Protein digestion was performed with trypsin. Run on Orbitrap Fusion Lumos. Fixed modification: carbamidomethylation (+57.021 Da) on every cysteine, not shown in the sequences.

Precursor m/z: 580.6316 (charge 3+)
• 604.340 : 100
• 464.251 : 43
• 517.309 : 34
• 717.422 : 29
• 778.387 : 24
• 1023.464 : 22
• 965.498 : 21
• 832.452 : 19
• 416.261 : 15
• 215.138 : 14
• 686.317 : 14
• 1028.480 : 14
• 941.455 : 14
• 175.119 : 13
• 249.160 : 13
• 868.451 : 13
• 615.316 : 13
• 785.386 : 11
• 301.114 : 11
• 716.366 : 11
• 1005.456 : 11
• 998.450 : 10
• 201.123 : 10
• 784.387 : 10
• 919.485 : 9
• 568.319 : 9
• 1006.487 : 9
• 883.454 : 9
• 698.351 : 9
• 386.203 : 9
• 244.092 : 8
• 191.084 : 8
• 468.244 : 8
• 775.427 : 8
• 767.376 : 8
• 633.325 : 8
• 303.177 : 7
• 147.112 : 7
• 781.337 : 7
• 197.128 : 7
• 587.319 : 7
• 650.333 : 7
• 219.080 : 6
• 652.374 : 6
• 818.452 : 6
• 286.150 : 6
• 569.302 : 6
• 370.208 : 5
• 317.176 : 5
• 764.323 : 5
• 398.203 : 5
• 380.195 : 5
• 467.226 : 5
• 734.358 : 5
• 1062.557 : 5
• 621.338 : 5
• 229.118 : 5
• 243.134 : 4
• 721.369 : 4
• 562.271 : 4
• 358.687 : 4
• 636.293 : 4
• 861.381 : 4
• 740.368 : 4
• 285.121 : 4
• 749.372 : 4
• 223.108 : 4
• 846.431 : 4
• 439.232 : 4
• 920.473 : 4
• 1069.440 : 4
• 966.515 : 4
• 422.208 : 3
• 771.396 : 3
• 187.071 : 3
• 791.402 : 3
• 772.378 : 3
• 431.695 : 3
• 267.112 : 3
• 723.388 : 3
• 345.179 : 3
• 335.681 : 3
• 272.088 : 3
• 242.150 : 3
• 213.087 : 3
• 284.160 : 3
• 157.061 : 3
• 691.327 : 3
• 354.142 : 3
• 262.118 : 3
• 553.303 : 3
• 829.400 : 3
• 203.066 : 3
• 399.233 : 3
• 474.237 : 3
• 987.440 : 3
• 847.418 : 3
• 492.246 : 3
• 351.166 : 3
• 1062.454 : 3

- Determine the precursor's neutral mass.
  The m/z less the proton mass (1.00728), all multiplied by 3, is 1738.873 Da.

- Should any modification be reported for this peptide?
  No, none to report.

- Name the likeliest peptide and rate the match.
    EIKDFTSSDLSTLQR, probability 99%

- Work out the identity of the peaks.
  y1 +R (175.119), y2 +Q (303.177), y3 +L (416.261), y4 +T (517.309), y5 +S (604.340), y6 +L (717.422), y7 +D (832.452), y8 +S (919.485), b2 +EI (243.134), b5 +KDF (633.325), b9 (1023.464), y2-NH3 (286.150), y3-NH3 (399.233), y5-NH3 (587.319), y13-H2O++ (740.368), b4-H2O (468.244), b5-H2O (615.316), b6-H2O (716.366), b6-H2O++ (358.687), b9-H2O (1005.456), a2 (215.138), int(LS) (201.123), int(SD) (203.066), int(DL) (229.118), int(LQ) (242.150), int(KDFT) (492.246)